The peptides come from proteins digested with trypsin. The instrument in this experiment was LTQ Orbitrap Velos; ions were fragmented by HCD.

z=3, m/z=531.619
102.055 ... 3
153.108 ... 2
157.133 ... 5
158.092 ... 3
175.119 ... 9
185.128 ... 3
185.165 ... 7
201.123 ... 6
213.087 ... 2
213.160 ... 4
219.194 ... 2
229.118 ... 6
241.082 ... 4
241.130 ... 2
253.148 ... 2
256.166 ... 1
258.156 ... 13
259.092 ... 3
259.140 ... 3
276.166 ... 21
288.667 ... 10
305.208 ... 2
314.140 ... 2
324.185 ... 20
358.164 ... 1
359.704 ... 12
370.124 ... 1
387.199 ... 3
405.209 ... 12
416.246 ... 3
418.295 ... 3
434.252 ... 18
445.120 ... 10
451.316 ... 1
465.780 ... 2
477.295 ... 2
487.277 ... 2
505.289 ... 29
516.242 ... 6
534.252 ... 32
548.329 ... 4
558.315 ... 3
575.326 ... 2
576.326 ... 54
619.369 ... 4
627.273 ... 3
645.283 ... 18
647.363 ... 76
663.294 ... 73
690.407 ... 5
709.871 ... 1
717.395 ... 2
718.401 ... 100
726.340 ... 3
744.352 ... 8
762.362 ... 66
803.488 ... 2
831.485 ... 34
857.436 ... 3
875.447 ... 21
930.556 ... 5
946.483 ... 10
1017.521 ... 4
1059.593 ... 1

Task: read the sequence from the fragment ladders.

The precursor sits at m/z 531.619 with charge 3+, so the neutral mass is 1591.835 Da.

y ions read from the C-terminal end; the starting point is water plus a proton (19.018):
y1 175.119: +156.101 = R
y2 276.166: +101.047 = T
y3 405.209: +129.043 = E
y4 534.252: +129.043 = E
y5 663.294: +129.042 = E
y6 762.362: +99.068 = V
y7 875.447: +113.085 = L/I
y8 946.483: +71.036 = A
y9 1017.521: +71.038 = A
Last y -> MH+ (whole peptide): 575.32 = a gap consistent with D + R, after taking off the terminal +304.21

Reading the b ions from the N-terminus, with a proton (1.007) as the start:
b1 434.252: +433.245 = E with the terminal +304.21
b2 505.289: +71.037 = A
b3 576.326: +71.037 = A
b4 647.363: +71.037 = A
b5 718.401: +71.038 = A
b6 831.485: +113.084 = L/I
b7 930.556: +99.071 = V
b8 1059.593: +129.037 = E

Spectrum assigned to [+304.2054]-EAAAALVEEETR (calc. 1591.836 Da). The mass differences alone cannot distinguish L from I.

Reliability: 0.99
Explained peaks: 102.055 -> immonium E; 157.133 -> internal AL-CO; 158.092 -> y1-NH3; 175.119 -> y1; 185.128 -> internal AL; 185.165 -> internal LV-CO; 201.123 -> internal VE-CO; 213.160 -> internal LV; 229.118 -> internal VE; 241.082 -> internal EE-H2O; 256.166 -> internal AAL; 258.156 -> y2-H2O; 259.092 -> internal EE; 259.140 -> y2-NH3; 276.166 -> y2; 305.208 -> intact tag; 358.164 -> internal VEE; 387.199 -> y3-H2O; 405.209 -> y3; 434.252 -> b1; 477.295 -> a2; 487.277 -> b2-H2O; 505.289 -> b2; 516.242 -> y4-H2O; 534.252 -> y4; 548.329 -> a3; 558.315 -> b3-H2O; 576.326 -> b3; 619.369 -> a4; 645.283 -> y5-H2O; 647.363 -> b4; 663.294 -> y5; 690.407 -> a5; 718.401 -> b5; 744.352 -> y6-H2O; 762.362 -> y6; 803.488 -> a6; 831.485 -> b6; 857.436 -> y7-H2O; 875.447 -> y7; 930.556 -> b7; 946.483 -> y8; 1017.521 -> y9; 1059.593 -> b8